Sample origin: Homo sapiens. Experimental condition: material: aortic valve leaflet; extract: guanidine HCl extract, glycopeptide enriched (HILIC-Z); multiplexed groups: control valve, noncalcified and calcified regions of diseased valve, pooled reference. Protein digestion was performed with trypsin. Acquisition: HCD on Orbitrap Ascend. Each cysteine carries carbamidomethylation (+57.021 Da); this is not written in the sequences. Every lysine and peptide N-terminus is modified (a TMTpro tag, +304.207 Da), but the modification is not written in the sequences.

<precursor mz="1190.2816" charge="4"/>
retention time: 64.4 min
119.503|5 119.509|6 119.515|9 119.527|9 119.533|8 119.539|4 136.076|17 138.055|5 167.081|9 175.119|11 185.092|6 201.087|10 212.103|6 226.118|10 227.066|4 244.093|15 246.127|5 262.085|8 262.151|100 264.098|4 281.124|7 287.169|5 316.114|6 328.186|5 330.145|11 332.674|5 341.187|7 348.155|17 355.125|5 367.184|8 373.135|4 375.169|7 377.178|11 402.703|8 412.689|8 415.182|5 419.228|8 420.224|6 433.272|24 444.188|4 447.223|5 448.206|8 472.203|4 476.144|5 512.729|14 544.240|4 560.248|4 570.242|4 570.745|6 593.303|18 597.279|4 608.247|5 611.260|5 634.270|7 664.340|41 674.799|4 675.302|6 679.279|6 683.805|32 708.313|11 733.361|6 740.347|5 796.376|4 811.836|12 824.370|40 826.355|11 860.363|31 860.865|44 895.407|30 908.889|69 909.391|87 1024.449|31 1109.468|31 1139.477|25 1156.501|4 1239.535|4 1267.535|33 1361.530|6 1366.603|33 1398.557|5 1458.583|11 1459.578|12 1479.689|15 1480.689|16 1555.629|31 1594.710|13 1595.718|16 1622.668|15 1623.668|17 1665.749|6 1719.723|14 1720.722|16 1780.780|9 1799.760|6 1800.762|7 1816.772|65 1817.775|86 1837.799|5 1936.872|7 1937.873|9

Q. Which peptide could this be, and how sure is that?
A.
  QCACAEDQVLDADGVTCLANPSYVPPPQCQPGEFACAN[Deamidated]SR (0.99)

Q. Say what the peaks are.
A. [(175.119, "y1 +R"), (262.151, "y2 +S"), (377.178, "y3 +N[Deamidated]"), (608.247, "y5 +CA"), (679.279, "y6 +A"), (826.355, "y7 +F"), (1109.468, "y10 +PGE"), (1622.668, "y14"), (811.836, "y14 2+"), (1719.723, "y15 +P"), (860.363, "y15 2+"), (1816.772, "y16 +P"), (908.889, "y16 2+"), (433.272, "b1 +Q"), (593.303, "b2 +C"), (664.340, "b3 +A"), (824.370, "b4 +C"), (895.407, "b5 +A"), (1024.449, "b6 +E"), (1139.477, "b7 +D"), (1267.535, "b8 +Q"), (1366.603, "b9 +V"), (1479.689, "b10 +L"), (1594.710, "b11 +D"), (1665.749, "b12 +A"), (1780.780, "b13 +D"), (1837.799, "b14 +G"), (1936.872, "b15 +V"), (1799.760, "y16-NH3"), (796.376, "a4"), (1239.535, "a8"), (167.081, "int PS-H2O"), (185.092, "int PS"), (201.087, "int AE"), (212.103, "int NP"), (226.118, "int PQ"), (244.093, "int DQ"), (262.085, "int TC"), (316.114, "int AED"), (328.186, "int VLD"), (330.145, "int PSY-H2O"), (348.155, "int PSY"), (355.125, "int EDQ-H2O"), (373.135, "int EDQ"), (375.169, "int TCL"), (415.182, "int LDAD"), (420.224, "int PPPQ"), (447.223, "int PSYV"), (472.203, "int EDQV"), (476.144, "int CAED"), (611.260, "int PPQCQ"), (708.313, "int PPPQCQ"), (136.076, "immonium Y"), (860.865, "y15 2+ isotope"), (909.391, "y16 2+ isotope"), (1480.689, "b10 isotope"), (1595.718, "b11 isotope"), (1623.668, "y14 isotope"), (1720.722, "y15 isotope"), (1800.762, "y16-NH3 isotope"), (1817.775, "y16 isotope"), (1937.873, "b15 isotope")]

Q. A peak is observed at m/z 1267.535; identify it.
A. That's b8 at m/z 1267.535, in other words the first 8 residues (QCACAEDQ), charge 1+.

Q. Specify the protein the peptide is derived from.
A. Prolow-density lipoprotein receptor-related protein 1 (LRP1, Q07954), residues 826 to 865.

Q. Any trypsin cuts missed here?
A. It has none.